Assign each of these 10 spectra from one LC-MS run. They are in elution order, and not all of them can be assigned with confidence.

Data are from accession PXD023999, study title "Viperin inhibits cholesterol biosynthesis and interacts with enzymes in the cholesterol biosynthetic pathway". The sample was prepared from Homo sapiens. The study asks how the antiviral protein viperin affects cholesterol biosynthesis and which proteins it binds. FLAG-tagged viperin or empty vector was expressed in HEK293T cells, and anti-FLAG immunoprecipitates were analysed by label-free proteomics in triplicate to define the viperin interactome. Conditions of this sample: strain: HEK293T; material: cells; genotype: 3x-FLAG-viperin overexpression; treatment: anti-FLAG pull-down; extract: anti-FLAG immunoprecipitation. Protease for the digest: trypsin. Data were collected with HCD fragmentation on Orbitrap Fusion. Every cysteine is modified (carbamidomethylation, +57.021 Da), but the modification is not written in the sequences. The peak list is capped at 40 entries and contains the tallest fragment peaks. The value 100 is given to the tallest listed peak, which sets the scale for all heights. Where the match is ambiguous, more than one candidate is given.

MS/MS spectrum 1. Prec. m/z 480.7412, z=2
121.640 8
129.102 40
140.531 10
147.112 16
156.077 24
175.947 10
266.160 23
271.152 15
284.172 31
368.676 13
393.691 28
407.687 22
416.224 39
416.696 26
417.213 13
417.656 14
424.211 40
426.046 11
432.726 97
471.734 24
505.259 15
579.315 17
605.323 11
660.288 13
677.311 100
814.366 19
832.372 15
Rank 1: RNPHGDHK
Assignment confidence: 95%
Matched intensity: 50%
Bonds covered: 4 of 7
Residues the ladder does not order: R1-N2, P3-H4, G5-D6
Fragment annotation:
121.640 8 n/a
129.102 40 y1-H2O
140.531 10 n/a
147.112 16 y1
156.077 24 n/a
175.947 10 n/a
266.160 23 y2-H2O
271.152 15 b2
284.172 31 y2
368.676 13 n/a
393.691 28 y7-H2O 2+
407.687 22 b7 2+
416.224 39 n/a
416.696 26 n/a
417.213 13 n/a
417.656 14 n/a
424.211 40 n/a
426.046 11 n/a
432.726 97 n/a
471.734 24 p-H2O 2+
505.259 15 b4
579.315 17 n/a
605.323 11 n/a
660.288 13 b6-NH3
677.311 100 b6
814.366 19 b7
832.372 15 n/a

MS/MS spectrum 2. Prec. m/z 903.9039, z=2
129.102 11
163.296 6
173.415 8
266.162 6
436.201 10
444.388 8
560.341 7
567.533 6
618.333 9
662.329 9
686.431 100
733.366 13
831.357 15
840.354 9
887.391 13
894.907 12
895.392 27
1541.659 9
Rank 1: HKSEEHNDKEHSSDK
Assignment confidence: 60%
Fragment annotation:
129.102 11 y1-H2O
163.296 6 n/a
173.415 8 n/a
266.162 6 b2
436.201 10 y4
444.388 8 n/a
560.341 7 n/a
567.533 6 n/a
618.333 9 n/a
662.329 9 n/a
686.431 100 n/a
733.366 13 n/a
831.357 15 n/a
840.354 9 n/a
887.391 13 n/a
894.907 12 p-H2O 2+
895.392 27 p-NH3 2+
1541.659 9 y13

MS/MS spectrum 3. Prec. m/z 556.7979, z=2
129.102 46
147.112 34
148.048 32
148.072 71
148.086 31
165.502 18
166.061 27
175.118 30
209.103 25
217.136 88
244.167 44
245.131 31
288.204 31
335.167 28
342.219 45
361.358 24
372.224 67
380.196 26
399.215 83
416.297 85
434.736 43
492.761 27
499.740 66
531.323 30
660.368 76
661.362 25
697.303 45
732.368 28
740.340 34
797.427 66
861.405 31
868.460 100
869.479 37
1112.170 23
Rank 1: MLAHEDLRK
Assignment confidence: 99%
Matched intensity: 50%
Bonds covered: 6 of 8
Residues the ladder does not order: M1-L2, L7-R8
Fragment annotation:
129.102 46 y1-H2O
147.112 34 y1
148.048 32 n/a
148.072 71 n/a
148.086 31 n/a
165.502 18 n/a
166.061 27 n/a
175.118 30 n/a
209.103 25 int. AH
217.136 88 a2
244.167 44 n/a
245.131 31 b2
288.204 31 n/a
335.167 28 n/a
342.219 45 n/a
361.358 24 n/a
372.224 67 n/a
380.196 26 n/a
399.215 83 y6 2+
416.297 85 y3
434.736 43 y7 2+
492.761 27 n/a
499.740 66 n/a
531.323 30 y4
660.368 76 y5
661.362 25 n/a
697.303 45 b6
732.368 28 n/a
740.340 34 n/a
797.427 66 y6
861.405 31 n/a
868.460 100 y7
869.479 37 n/a
1112.170 23 n/a

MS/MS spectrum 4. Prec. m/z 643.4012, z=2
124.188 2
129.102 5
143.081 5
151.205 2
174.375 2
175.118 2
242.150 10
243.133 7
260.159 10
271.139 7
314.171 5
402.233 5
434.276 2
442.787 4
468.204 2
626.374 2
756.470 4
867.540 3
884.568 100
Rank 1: KVIVTGASKGIGR
Assignment confidence: 60%
Fragment annotation:
124.188 2 n/a
129.102 5 n/a
143.081 5 n/a
151.205 2 n/a
174.375 2 n/a
175.118 2 y1
242.150 10 n/a
243.133 7 n/a
260.159 10 n/a
271.139 7 n/a
314.171 5 n/a
402.233 5 n/a
434.276 2 b9-NH3 2+
442.787 4 b9 2+
468.204 2 n/a
626.374 2 n/a
756.470 4 b8
867.540 3 b9-NH3
884.568 100 b9

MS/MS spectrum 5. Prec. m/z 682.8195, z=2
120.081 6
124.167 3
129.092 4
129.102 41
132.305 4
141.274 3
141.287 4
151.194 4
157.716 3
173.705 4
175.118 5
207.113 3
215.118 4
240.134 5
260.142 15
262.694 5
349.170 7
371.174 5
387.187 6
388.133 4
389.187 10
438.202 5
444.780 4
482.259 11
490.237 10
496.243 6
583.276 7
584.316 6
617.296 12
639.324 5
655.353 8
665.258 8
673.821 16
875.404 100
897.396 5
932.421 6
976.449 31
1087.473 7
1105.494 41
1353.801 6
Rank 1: MKETPLSNCER
Assignment confidence: 99%
Matched intensity: 61%
Bonds covered: 6 of 10
Residues the ladder does not order: P5-L6, S7-E10
Fragment annotation:
120.081 6 n/a
124.167 3 n/a
129.092 4 n/a
129.102 41 n/a
132.305 4 n/a
141.274 3 n/a
141.287 4 n/a
151.194 4 n/a
157.716 3 n/a
173.705 4 n/a
175.118 5 y1
207.113 3 n/a
215.118 4 n/a
240.134 5 n/a
260.142 15 b2
262.694 5 n/a
349.170 7 n/a
371.174 5 b3-H2O
387.187 6 n/a
388.133 4 n/a
389.187 10 b3
438.202 5 y7 2+
444.780 4 n/a
482.259 11 n/a
490.237 10 b4
496.243 6 n/a
583.276 7 n/a
584.316 6 n/a
617.296 12 y10 2+
639.324 5 n/a
655.353 8 n/a
665.258 8 y5
673.821 16 p-H2O 2+
875.404 100 y7
897.396 5 n/a
932.421 6 n/a
976.449 31 y8
1087.473 7 y9-H2O
1105.494 41 y9
1353.801 6 n/a

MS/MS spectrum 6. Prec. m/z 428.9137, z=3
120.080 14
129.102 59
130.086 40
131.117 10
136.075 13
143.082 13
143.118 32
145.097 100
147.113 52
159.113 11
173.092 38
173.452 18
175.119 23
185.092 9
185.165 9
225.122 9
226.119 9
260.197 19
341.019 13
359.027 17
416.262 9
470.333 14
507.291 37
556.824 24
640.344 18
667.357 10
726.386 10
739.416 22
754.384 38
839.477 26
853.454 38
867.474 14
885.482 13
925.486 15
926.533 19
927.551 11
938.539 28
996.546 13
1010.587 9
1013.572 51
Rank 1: TAVSGIRPENLK
Assignment confidence: 90%
Matched intensity: 51%
Bonds covered: 5 of 11
Residues the ladder does not order: T1-A2, G5-N10
Fragment annotation:
120.080 14 n/a
129.102 59 y1-H2O
130.086 40 y1-NH3
131.117 10 n/a
136.075 13 n/a
143.082 13 n/a
143.118 32 n/a
145.097 100 a2
147.113 52 y1
159.113 11 n/a
173.092 38 b2
173.452 18 n/a
175.119 23 n/a
185.092 9 n/a
185.165 9 n/a
225.122 9 n/a
226.119 9 n/a
260.197 19 y2
341.019 13 n/a
359.027 17 n/a
416.262 9 n/a
470.333 14 n/a
507.291 37 y9 2+
556.824 24 y10 2+
640.344 18 n/a
667.357 10 n/a
726.386 10 n/a
739.416 22 y6-NH3
754.384 38 n/a
839.477 26 n/a
853.454 38 n/a
867.474 14 n/a
885.482 13 n/a
925.486 15 n/a
926.533 19 y8
927.551 11 n/a
938.539 28 n/a
996.546 13 y9-NH3
1010.587 9 n/a
1013.572 51 y9

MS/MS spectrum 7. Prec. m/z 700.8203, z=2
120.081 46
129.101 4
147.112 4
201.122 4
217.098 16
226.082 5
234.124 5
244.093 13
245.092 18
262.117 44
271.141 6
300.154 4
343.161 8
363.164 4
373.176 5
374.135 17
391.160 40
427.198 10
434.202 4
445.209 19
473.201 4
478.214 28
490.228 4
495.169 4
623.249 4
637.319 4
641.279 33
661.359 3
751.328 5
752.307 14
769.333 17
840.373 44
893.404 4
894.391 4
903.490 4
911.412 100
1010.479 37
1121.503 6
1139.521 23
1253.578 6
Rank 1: FNEVAAQYSEDK
Assignment confidence: 99%
Matched intensity: 86%
Bonds covered: 9 of 11
Residues the ladder does not order: S9-D11
Fragment annotation:
120.081 46 immonium F
129.101 4 y1-H2O
147.112 4 y1
201.122 4 n/a
217.098 16 n/a
226.082 5 int. NE-H2O
234.124 5 a2
244.093 13 int. NE
245.092 18 b2-NH3
262.117 44 b2
271.141 6 int. AAQ
300.154 4 int. EVA
343.161 8 int. NEV
363.164 4 a3
373.176 5 y3-H2O
374.135 17 b3-NH3
391.160 40 b3
427.198 10 n/a
434.202 4 int. AAQY
445.209 19 n/a
473.201 4 b4-NH3
478.214 28 y4
490.228 4 b4
495.169 4 int. YSED
623.249 4 n/a
637.319 4 n/a
641.279 33 y5
661.359 3 n/a
751.328 5 y6-H2O
752.307 14 y6-NH3
769.333 17 y6
840.373 44 y7
893.404 4 y8-H2O
894.391 4 y8-NH3
903.490 4 n/a
911.412 100 y8
1010.479 37 y9
1121.503 6 b10-H2O
1139.521 23 n/a
1253.578 6 y11

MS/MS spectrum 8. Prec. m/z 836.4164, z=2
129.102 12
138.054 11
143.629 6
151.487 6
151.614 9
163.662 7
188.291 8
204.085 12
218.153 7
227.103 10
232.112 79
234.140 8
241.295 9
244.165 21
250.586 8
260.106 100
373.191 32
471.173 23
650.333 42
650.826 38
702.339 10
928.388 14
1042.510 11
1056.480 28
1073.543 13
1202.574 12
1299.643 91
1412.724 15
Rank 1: CVLPEEDSGELAKPK
Assignment confidence: 90%
Matched intensity: 70%
Bonds covered: 5 of 14
Residues the ladder does not order: C1-V2, E6-K13, P14-K15
Fragment annotation:
129.102 12 y1-H2O
138.054 11 n/a
143.629 6 n/a
151.487 6 n/a
151.614 9 n/a
163.662 7 n/a
188.291 8 n/a
204.085 12 n/a
218.153 7 n/a
227.103 10 int. PE
232.112 79 a2
234.140 8 n/a
241.295 9 n/a
244.165 21 y2
250.586 8 n/a
260.106 100 b2
373.191 32 b3
471.173 23 int. PEED
650.333 42 y12 2+
650.826 38 n/a
702.339 10 n/a
928.388 14 n/a
1042.510 11 n/a
1056.480 28 n/a
1073.543 13 y10
1202.574 12 y11
1299.643 91 y12
1412.724 15 y13

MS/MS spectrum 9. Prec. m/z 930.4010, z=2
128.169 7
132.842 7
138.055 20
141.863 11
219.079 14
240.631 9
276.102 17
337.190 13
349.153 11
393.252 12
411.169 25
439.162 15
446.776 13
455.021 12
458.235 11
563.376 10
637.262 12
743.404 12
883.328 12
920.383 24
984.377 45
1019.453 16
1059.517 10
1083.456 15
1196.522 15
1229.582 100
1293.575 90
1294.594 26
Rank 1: AM[+15.9949]GYQPLVTMDDAM[+15.9949]ER
Assignment confidence: 98%
Matched intensity: 70%
Bonds covered: 9 of 15
Residues the ladder does not order: A1-M2, M10-D11, D12-R16
Fragment annotation:
128.169 7 n/a
132.842 7 n/a
138.055 20 n/a
141.863 11 n/a
219.079 14 b2
240.631 9 n/a
276.102 17 b3
337.190 13 n/a
349.153 11 int. GYQ
393.252 12 n/a
411.169 25 a4
439.162 15 b4
446.776 13 n/a
455.021 12 n/a
458.235 11 y4-CH4SO
563.376 10 n/a
637.262 12 y5
743.404 12 n/a
883.328 12 y7
920.383 24 y8-CH4SO
984.377 45 y8
1019.453 16 n/a
1059.517 10 n/a
1083.456 15 y9
1196.522 15 y10
1229.582 100 y11-CH4SO
1293.575 90 y11
1294.594 26 n/a

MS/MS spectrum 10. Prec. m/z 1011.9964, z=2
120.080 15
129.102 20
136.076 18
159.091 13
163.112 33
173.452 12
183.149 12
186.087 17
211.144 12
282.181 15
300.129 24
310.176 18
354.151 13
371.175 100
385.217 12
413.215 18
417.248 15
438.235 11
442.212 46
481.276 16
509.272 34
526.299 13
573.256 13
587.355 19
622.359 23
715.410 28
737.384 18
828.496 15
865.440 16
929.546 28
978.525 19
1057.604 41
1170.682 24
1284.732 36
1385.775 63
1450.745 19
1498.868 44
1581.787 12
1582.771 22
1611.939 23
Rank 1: CPLAMTEELLQDLAQYK
Assignment confidence: 99%
Matched intensity: 40%
Bonds covered: 10 of 16
Residues the ladder does not order: C1-L3, T6-L9, Y16-K17
Fragment annotation:
120.080 15 n/a
129.102 20 y1-H2O
136.076 18 immonium Y
159.091 13 n/a
163.112 33 n/a
173.452 12 n/a
183.149 12 n/a
186.087 17 n/a
211.144 12 n/a
282.181 15 int. PLA
300.129 24 n/a
310.176 18 y2
354.151 13 n/a
371.175 100 b3
385.217 12 n/a
413.215 18 n/a
417.248 15 n/a
438.235 11 y3
442.212 46 b4
481.276 16 n/a
509.272 34 y4
526.299 13 n/a
573.256 13 b5
587.355 19 n/a
622.359 23 y5
715.410 28 n/a
737.384 18 y6
828.496 15 n/a
865.440 16 y7
929.546 28 n/a
978.525 19 y8
1057.604 41 n/a
1170.682 24 n/a
1284.732 36 n/a
1385.775 63 n/a
1450.745 19 y12
1498.868 44 n/a
1581.787 12 y13
1582.771 22 n/a
1611.939 23 n/a